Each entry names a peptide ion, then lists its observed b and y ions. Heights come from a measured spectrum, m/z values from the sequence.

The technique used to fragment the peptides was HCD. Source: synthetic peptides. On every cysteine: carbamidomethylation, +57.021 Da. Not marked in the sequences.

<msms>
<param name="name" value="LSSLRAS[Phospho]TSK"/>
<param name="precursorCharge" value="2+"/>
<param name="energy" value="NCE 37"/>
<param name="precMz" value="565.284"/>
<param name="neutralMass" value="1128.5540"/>
<mz_array>147.113 201.123 234.145 288.155 335.193 502.191 508.742 557.341 628.378 729.329 929.445 1016.477</mz_array>
<intensity_array>999 589 639 70 160 20 50 340 110 30 70 100</intensity_array>
<label>"y1" "b2" "y2" "b3" "y3" "y4" "y9++" "b5" "b6" "y6" "y8" "y9"</label>
</msms>

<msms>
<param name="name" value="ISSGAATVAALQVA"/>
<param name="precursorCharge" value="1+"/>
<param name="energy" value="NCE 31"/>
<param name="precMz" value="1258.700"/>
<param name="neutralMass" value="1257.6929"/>
<mz_array>201.123 416.214 487.251 588.299 687.367 758.404 829.441 942.525 1070.584</mz_array>
<intensity_array>188 259 576 200 611 646 999 235 176</intensity_array>
<label>"b2" "b5" "b6" "b7" "b8" "b9" "b10" "b11" "b12"</label>
</msms>

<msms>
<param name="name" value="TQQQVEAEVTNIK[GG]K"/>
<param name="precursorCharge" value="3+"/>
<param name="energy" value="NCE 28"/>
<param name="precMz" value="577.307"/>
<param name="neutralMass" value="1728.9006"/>
<mz_array>147.113 230.114 358.172 359.216 389.251 408.751 473.272 486.231 502.335 508.790 585.299 616.378 714.342 717.425 750.904 785.379 816.494 914.421 945.536 1016.573 1145.616</mz_array>
<intensity_array>110 230 130 90 220 100 40 200 130 50 280 330 250 999 120 240 350 290 180 240 90</intensity_array>
<label>"y1" "b2" "b3" "y5++" "y2" "y6++" "y7++" "b4" "y3" "y8++" "b5" "y4" "b6" "y5" "y12++" "b7" "y6" "b8" "y7" "y8" "y9"</label>
</msms>

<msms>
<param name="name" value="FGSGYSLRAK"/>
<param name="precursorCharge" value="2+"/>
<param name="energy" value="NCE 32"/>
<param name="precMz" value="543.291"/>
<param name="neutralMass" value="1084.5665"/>
<mz_array>147.113 205.097 218.150 292.129 349.151 369.219 374.251 397.730 441.246 469.756 487.335 512.214 574.367 737.430 794.452 868.431 881.484 938.505</mz_array>
<intensity_array>150 629 80 140 80 90 110 190 579 509 190 10 999 450 619 50 699 829</intensity_array>
<label>"y1" "b2" "y2" "b3" "b4" "y6++" "y3" "y7++" "y8++" "y9++" "y4" "b5" "y5" "y6" "y7" "b8" "y8" "y9"</label>
</msms>

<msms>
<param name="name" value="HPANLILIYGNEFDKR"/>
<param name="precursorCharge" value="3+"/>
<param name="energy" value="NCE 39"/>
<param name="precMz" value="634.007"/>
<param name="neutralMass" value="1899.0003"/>
<mz_array>175.119 235.119 267.145 303.214 323.687 380.229 404.701 418.241 420.199 433.212 514.743 533.283 565.309 646.367 694.352 759.451 808.395 833.452 865.416 1028.480 1141.564 1254.648 1367.732</mz_array>
<intensity_array>440 420 20 999 40 20 20 70 160 50 50 559 140 460 60 370 110 30 500 500 170 110 30</intensity_array>
<label>"y1" "b2" "b5++" "y2" "b6++" "b7++" "y6++" "y3" "b4" "y7++" "y8++" "b5" "y4" "b6" "y5" "b7" "y6" "y14++" "y7" "y8" "y9" "y10" "y11"</label>
</msms>

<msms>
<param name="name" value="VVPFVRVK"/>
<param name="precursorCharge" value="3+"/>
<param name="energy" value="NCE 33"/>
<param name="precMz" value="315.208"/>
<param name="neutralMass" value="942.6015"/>
<mz_array>147.113 199.144 246.181 324.713 402.282 501.351 648.419 745.472</mz_array>
<intensity_array>130 70 60 40 100 509 999 30</intensity_array>
<label>"y1" "b2" "y2" "y5++" "y3" "y4" "y5" "y6"</label>
</msms>

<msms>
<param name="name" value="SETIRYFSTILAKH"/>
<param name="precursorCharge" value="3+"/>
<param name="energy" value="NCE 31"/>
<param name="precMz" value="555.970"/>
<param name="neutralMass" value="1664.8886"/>
<mz_array>156.077 217.082 234.650 284.172 291.192 294.161 318.130 341.716 355.209 375.693 385.232 449.227 468.293 492.743 543.267 581.377 587.315 618.348 674.890 682.425 725.414 750.378 769.457 789.936 897.446 916.525 984.479 1085.526 1198.610</mz_array>
<intensity_array>999 460 60 130 110 30 60 70 220 30 50 30 490 30 10 160 90 60 120 120 689 160 120 50 110 10 80 160 50</intensity_array>
<label>"y1" "b2" "y4++" "y2" "y5++" "b5++" "b3" "y6++" "y3" "b6++" "y7++" "b7++" "y4" "b8++" "b9++" "y5" "b5" "y10++" "y11++" "y6" "y12++" "b6" "y7" "y13++" "b7" "y8" "b8" "b9" "b10"</label>
</msms>

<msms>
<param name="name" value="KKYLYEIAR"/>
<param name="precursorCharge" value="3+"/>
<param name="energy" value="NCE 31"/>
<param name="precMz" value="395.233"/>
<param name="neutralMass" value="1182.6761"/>
<mz_array>129.102 175.119 180.124 246.156 257.197 359.240 420.261 488.283 528.298 533.345 651.346 696.408 764.430 825.451 927.493</mz_array>
<intensity_array>100 350 20 559 50 909 50 999 10 60 290 30 60 40 30</intensity_array>
<label>"b2++" "y1" "y3++" "y2" "b2" "y3" "b3" "y4" "y8++" "b4" "y5" "b5" "y6" "b6" "y7"</label>
</msms>

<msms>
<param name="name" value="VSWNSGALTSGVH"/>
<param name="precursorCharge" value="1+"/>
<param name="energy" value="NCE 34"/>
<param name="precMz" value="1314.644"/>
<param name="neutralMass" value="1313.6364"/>
<mz_array>156.077 255.145 312.167 399.199 500.246 574.262 613.330 702.321 741.389 815.405 828.421 942.464 1128.543 1215.575</mz_array>
<intensity_array>999 110 190 360 480 40 250 60 110 60 100 90 80 60</intensity_array>
<label>"y1" "y2" "y3" "y4" "y5" "b5" "y6" "b7" "y8" "b8" "y9" "y10" "y11" "y12"</label>
</msms>

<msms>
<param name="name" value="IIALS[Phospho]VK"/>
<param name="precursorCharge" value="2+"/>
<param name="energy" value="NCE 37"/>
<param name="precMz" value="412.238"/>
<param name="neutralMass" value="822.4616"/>
<mz_array>147.113 227.175 246.181 298.213 413.180 597.301 710.385</mz_array>
<intensity_array>659 370 999 50 80 170 60</intensity_array>
<label>"y1" "b2" "y2" "b3" "y3" "y5" "y6"</label>
</msms>